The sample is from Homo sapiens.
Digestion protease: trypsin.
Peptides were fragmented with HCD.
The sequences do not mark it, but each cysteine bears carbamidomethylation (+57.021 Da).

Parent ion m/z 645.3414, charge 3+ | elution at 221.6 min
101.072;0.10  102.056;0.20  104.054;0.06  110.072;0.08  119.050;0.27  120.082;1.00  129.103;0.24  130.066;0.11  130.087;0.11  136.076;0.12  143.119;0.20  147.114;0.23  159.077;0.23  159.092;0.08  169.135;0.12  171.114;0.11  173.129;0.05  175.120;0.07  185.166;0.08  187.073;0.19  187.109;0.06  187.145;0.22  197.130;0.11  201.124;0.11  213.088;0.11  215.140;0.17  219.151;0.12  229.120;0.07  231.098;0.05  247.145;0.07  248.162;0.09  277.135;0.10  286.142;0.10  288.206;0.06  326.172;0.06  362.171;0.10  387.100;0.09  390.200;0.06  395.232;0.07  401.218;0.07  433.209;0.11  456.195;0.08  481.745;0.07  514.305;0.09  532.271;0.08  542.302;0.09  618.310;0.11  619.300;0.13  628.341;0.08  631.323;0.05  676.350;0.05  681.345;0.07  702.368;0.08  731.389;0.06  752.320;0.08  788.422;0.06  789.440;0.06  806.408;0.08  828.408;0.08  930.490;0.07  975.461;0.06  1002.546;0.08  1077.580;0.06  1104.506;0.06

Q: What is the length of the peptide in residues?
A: Residue count: 17.

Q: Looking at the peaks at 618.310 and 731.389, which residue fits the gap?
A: Peak-to-peak difference 113.079; matches leucine or isoleucine (L/I), residue mass 113.084.

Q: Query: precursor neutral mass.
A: 1933.002 Da = 3 × (m/z − 1.00728).

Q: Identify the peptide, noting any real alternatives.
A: FVDAVPDIFAQIEVNEK
Chance of being right: 0.99

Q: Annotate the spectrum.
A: 147.114 is y(1) +K, 390.200 is y(3) +NE, 618.310 is y(5) +EV, 731.389 is y(6) +I, 930.490 is y(8) +AQ, 247.145 is b(2) +FV, 362.171 is b(3) +D, 433.209 is b(4) +A, 532.271 is b(5) +V, 129.103 is y(1)-H2O, 130.087 is y(1)-NH3, 130.066 is y(2)-NH3++, 219.151 is a(2), 286.142 is internal VDA, 326.172 is internal PDI, 101.072 is Q immonium, 102.056 is E immonium, 120.082 is F immonium

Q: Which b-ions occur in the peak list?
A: b2, b3, b4 and b5.

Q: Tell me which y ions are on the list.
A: y1, y3, y5, y6 and y8.

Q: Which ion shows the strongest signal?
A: That's F immonium at m/z 120.082, in other words the immonium ion of phenylalanine.

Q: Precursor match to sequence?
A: Theory gives m/z 645.3350; the error is then +9.9 ppm.